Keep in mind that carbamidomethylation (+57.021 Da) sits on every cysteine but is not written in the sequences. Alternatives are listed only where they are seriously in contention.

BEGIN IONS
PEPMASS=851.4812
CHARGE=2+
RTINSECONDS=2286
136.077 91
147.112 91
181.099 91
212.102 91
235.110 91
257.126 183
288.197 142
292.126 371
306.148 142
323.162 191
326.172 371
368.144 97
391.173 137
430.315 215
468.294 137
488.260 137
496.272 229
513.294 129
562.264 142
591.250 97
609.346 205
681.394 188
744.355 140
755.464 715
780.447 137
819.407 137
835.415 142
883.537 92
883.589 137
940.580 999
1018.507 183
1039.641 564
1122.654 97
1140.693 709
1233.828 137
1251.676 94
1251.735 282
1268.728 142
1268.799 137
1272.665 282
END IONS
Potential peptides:
1. AAYQQTVGKPLDVALK - 0.99
Mods: none; Formula: C77H128N20O23; Backbone bonds with an ion: 9 of 15; Neutral mass: 1700.948 Da
Peak identities: 136.077 immonium Y, 147.112 y1, 235.110 int. AY, 257.126 int. QQ, 306.148 b3, 326.172 int. PLD, 562.264 b5, 744.355 b7-H2O, 755.464 y7, 780.447 y14++, 819.407 b8, 940.580 y9, 1039.641 y10, 1140.693 y11, 1251.735 y12-NH3, 1272.665 b12

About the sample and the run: The sample derives from Cyprinus carpio. Experimental condition: material: skin mucus; treatment: Ichthyophthirius multifiliis exposure by cohabitation; time: 1 day post-exposure; group: exposed 1 day. Enzyme used for proteolysis: trypsin. The instrument was TripleTOF 5600.